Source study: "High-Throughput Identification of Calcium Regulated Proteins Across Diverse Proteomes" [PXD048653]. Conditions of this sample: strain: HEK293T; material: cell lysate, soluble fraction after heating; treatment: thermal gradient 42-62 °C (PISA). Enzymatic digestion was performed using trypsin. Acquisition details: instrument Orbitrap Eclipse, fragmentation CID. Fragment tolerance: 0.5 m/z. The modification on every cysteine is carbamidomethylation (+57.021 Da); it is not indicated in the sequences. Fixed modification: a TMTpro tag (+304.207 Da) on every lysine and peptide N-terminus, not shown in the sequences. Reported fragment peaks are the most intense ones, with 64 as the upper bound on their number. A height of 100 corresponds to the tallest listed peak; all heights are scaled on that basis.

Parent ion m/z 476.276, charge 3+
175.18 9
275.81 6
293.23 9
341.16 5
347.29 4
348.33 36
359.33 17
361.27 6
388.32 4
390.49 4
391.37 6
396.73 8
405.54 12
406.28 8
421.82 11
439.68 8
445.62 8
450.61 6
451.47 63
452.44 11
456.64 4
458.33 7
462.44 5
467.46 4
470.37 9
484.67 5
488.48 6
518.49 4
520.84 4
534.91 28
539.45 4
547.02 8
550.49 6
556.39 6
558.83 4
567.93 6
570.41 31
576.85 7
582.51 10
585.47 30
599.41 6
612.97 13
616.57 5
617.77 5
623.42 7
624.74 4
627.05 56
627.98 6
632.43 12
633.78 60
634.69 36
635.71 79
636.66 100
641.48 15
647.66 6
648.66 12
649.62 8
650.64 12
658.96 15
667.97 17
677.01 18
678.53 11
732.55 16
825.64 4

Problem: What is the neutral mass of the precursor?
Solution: (m/z − 1.00728) × 3 = 1425.806 Da.

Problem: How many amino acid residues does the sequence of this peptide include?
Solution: Residues: 9.

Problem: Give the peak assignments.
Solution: y1 175.18 | y5(2+) 293.23 | b3(2+) 348.33 | y3 359.33 | b4(2+) 421.82 | b6(2+) 534.91 | b2 539.45 | b7(2+) 570.41 | y5 585.47 | b8(2+) 627.05 | b3-17 678.53 | y6 732.55

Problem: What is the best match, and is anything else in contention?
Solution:
* FSRFPEALR - 99%

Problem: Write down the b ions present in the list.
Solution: b2, b3, b4, b6, b7 and b8.

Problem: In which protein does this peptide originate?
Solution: 26S proteasome non-ATPase regulatory subunit 2 (PSMD2, Q13200), residues 259 to 267.

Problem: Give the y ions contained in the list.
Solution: y1, y3, y5 and y6.

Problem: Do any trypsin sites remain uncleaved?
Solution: 1 (after R3).